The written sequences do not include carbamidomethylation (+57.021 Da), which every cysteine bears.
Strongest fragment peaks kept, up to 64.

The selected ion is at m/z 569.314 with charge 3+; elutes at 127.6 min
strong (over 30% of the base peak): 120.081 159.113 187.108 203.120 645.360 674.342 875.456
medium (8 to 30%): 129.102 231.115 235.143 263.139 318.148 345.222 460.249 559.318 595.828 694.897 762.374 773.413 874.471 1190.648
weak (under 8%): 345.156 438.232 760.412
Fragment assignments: 159.11 -> a(2)+; 645.36 -> y(12)++; 674.34 -> b(7)+; 187.11 -> b(2)+; 203.12 -> VM-CO internal; 595.83 -> y(11)++; 231.12 -> VM internal; 235.14 -> VY-CO internal; 1190.65 -> y(11)+; 129.10 -> y(1)-H2O+; 694.90 -> y(13)++; 263.14 -> VY internal; 318.15 -> b(3)+; 760.41 -> y(14)++
ID: SVMVVSADVYRPAAIK (0.90)
Modified residues: none
Molecular formula: C76H128N20O22S
Monoisotopic mass: 1704.9233 Da
Organism: Pseudomonas putida

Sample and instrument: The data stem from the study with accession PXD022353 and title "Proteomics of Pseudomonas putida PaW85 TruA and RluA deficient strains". The sample under study is from Pseudomonas putida KT2440. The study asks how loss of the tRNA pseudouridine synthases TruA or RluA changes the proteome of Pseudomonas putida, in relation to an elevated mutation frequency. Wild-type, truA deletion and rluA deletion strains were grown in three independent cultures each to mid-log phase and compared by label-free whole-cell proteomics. Recorded for this sample: strain: PaW85 (KT2440 isogenic); material: whole cells; genotype: wild type; medium: M9 glucose + casamino acids; time: mid-log phase. Proteins were subjected to digestion with trypsin. Tandem mass spectra were obtained on LTQ Orbitrap XL.